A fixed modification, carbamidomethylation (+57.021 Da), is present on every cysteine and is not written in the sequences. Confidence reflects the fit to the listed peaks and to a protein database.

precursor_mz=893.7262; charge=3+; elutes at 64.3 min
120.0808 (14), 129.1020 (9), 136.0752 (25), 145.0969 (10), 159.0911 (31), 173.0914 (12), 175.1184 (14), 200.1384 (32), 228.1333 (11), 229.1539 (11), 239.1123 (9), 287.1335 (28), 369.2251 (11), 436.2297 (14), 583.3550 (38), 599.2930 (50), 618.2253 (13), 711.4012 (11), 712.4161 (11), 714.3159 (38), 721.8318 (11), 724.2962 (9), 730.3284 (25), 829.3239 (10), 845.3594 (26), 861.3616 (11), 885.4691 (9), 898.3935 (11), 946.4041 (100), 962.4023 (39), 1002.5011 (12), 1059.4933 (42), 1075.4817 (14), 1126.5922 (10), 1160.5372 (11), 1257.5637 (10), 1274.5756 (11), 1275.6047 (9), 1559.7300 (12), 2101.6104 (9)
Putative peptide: TANPEN[Deamidated]NLSYWNNTITMDYFNR (very weak); else TANPENNLSYWN[Deamidated]NTITMDYFNR (very weak); else TANPENN[Deamidated]LSYWNNTITMDYFNR (very weak)
Protein: Transmembrane protein 108 (TMEM108, Q6UXF1)
Residues: 498-519
Observed mass: 2678.157 Da
Annotated peaks, taking the likeliest candidate: 120.0808 -> imm F, 136.0752 -> imm Y, 145.0969 -> a2, 159.0911 -> imm W, 173.0914 -> b2, 175.1184 -> y1, 200.1384 -> int NL-CO, 228.1333 -> int NL, 287.1335 -> b3, 436.2297 -> y3, 599.2930 -> y4, 714.3159 -> y5, 724.2962 -> b7-H2O, 845.3594 -> y6, 946.4041 -> y7, 1059.4933 -> y8, 1160.5372 -> y9, 1257.5637 -> y10-NH3, 1274.5756 -> y10

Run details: organism=Homo sapiens. Digestion: trypsin. MS/MS fragmentation: HCD.